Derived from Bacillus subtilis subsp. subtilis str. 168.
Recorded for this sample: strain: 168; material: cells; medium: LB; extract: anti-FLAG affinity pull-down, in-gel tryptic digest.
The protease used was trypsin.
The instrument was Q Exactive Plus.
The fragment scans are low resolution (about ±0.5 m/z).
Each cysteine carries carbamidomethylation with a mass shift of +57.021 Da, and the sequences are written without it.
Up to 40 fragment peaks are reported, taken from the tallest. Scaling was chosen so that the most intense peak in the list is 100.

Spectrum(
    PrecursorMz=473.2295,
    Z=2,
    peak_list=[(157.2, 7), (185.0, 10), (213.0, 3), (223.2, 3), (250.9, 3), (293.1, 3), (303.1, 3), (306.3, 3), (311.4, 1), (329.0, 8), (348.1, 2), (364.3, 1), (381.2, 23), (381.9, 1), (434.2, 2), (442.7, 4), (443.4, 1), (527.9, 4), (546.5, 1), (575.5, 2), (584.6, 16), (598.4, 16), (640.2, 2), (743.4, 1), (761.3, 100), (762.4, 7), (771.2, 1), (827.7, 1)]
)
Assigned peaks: 761.3 y5 | 381.2 y5²⁺ | 598.4 y4 | 185.0 b2 | 762.4 y5 13C | 306.3 y2 | 348.1 b3 | 640.2 b5
Best candidate: AIYEYMR
Probability: 95%
Alternatives: none
Precursor mass error: +2.0 ppm
Matched intensity: 70%
Bonds covered: 3 of 6
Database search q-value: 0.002
Protein match: Teichoic acid poly(glycerol phosphate) polymerase (tagF, P13485)
Position in protein: 400-406
Precursor neutral mass: 944.444 Da
Order taken from the database: A1-I2, E4-Y5, M6-R7